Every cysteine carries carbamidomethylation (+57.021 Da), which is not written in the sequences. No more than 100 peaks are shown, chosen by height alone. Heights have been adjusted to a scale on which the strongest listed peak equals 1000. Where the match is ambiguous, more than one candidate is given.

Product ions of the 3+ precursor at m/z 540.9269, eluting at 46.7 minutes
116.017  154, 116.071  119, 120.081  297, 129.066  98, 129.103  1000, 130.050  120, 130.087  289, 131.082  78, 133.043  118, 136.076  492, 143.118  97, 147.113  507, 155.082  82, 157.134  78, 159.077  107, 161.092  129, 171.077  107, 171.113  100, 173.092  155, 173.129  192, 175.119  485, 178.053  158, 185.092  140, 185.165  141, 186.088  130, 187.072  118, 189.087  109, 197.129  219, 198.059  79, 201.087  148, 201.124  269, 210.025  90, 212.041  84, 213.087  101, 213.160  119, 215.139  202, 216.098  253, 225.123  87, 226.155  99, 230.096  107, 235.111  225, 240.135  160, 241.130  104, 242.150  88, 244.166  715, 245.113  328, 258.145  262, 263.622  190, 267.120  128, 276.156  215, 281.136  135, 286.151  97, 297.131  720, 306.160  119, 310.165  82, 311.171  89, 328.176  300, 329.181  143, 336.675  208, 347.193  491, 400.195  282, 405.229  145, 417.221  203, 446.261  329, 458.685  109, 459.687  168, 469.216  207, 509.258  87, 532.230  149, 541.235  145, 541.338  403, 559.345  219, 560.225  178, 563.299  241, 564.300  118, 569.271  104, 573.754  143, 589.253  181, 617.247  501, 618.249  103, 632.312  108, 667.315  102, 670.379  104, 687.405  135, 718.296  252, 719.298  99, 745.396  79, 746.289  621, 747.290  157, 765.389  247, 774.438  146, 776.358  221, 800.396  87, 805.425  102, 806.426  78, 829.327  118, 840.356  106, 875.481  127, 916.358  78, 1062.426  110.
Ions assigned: y1-H2O+ 129.103; b6+ 746.289; y1+ 147.113; b5+ 617.247; y3+ 347.193; y4+ 446.261; y1-NH3+ 130.087; b3+ 400.195; y2-H2O+ 258.145; a6+ 718.296; y5+ 559.345; y2+ 276.156; a5+ 589.253; b4+ 560.225; b6+ isotope 747.290; a4+ 532.230; y7+ 774.438; y3-H2O+ 329.181; y6+ 687.405; y8+ 875.481; Imm-C(cam) 133.043; b7-H2O+ 829.327; b9+ 1062.426; b8-H2O++ 458.685; y6-NH3+ 670.379; b5+ isotope 618.249; a6+ isotope 719.298; b2+ 286.151; b8-H2O+ 916.358
Leading candidate: RENCGETSQIVAEK (confident)
Monoisotopic mass: 1619.7573 Da; Precursor error: +0.9 ppm; Bond coverage: 12 of 13; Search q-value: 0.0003; Precursor neutral mass: 1619.759 Da; Residues whose order the peaks leave open: R1-E2

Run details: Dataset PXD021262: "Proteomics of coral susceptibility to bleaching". Experimental condition: organism: Montipora capitata; material: coral tissue and skeletal matrix. Peptides were generated by digestion with trypsin. The measurements used Q Exactive as the mass spectrometer and HCD for fragmentation.